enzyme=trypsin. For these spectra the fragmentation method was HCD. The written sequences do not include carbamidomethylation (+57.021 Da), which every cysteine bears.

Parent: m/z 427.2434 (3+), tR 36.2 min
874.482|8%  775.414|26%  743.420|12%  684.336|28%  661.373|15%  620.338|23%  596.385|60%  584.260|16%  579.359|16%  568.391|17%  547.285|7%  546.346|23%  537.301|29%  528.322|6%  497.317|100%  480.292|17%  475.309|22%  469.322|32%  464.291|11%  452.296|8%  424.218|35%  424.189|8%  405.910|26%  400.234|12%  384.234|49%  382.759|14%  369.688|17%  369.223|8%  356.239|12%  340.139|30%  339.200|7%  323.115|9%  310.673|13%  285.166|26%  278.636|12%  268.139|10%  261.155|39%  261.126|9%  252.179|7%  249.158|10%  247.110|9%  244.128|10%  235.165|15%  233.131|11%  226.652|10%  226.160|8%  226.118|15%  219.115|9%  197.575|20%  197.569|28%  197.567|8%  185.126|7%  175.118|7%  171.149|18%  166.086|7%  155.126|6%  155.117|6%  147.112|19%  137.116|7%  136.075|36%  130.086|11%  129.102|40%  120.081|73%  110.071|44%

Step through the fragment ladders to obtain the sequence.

Neutral mass 1278.708 Da (precursor m/z 427.2434, 3+).

y series (read from the C-terminus; start 19.018, water plus a proton):
y1 147.112: +128.094 = K
y2 261.155: +114.043 = N
y3 424.218: +163.063 = Y
y4 537.301: +113.083 = L/I
y5 684.336: +147.035 = M(+15.99)
Spacing between the final y ion and MH+: 595.38 = a gap that this step does not resolve

b ions in order from the N-terminus, measured from a proton (1.007):
b2 285.166: +284.159 = tentatively Q + R, order unknown
b3 384.234: +99.068 = V
b4 497.317: +113.083 = L/I
b5 596.385: +99.068 = V
b6 743.420: +147.035 = M(+15.99)

What the steps support is [284.159]VLVM(+15.99)LYNK; they leave the rest open. Any L could be I.

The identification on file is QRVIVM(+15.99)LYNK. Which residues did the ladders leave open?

Gap 284.159 -> QR (284.160)
Total: 1278.712 Da calculated, 1278.708 Da from the precursor.

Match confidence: 0.99
Assignments: 497.317 = b4, 596.385 = b5, 384.234 = b3, 129.102 = y1-H2O, 261.155 = y2, 136.075 = immonium Y, 424.218 = y3, 469.322 = a4, 537.301 = y4, 684.336 = y5, 405.910 = prec-CH4SO 3+, 285.166 = b2, 620.338 = y5-CH4SO, 147.112 = y1, 568.391 = a5, 480.292 = b4-NH3, 579.359 = b5-NH3, 356.239 = a3, 743.420 = b6, 233.131 = internal M(+15.99)L-CO, 130.086 = y1-NH3, 268.139 = b2-NH3, 244.128 = y2-NH3, 261.126 = internal M(+15.99)L, 247.110 = internal VM(+15.99), 219.115 = internal VM(+15.99)-CO, 424.189 = internal M(+15.99)LY